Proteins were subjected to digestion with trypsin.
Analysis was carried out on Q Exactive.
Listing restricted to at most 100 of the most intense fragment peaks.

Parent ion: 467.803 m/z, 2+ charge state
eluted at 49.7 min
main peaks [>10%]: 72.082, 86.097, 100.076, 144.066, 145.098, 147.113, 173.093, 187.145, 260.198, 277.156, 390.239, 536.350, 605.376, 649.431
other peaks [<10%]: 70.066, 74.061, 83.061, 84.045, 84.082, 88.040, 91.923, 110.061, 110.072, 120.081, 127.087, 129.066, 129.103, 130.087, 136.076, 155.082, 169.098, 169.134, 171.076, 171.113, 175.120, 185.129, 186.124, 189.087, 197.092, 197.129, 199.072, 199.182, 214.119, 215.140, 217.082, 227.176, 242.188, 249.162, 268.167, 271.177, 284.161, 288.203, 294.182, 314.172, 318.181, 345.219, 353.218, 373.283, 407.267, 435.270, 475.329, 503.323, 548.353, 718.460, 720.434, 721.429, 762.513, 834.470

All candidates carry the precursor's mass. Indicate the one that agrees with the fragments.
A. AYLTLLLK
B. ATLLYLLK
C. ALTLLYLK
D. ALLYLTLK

Candidate B.

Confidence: secure
Fragment assignments:
immonium T 74.061
immonium K-NH3 84.082
immonium L/I 86.097
y1-H2O 129.103
y1-NH3 130.087
immonium Y 136.076
a2 145.098
y1 147.113
b2-H2O 155.082
b2 173.093
int TL-CO 187.145
int TL-H2O 197.129
int LL-CO 199.182
int TL 215.140
int LL 227.176
y2-H2O 242.188
int LY-CO 249.162
y2 260.198
b3-H2O 268.167
int LY 277.156
y3 373.283
int LLY 390.239
int LLYL 503.323
y4 536.350
y5 649.431
y6 762.513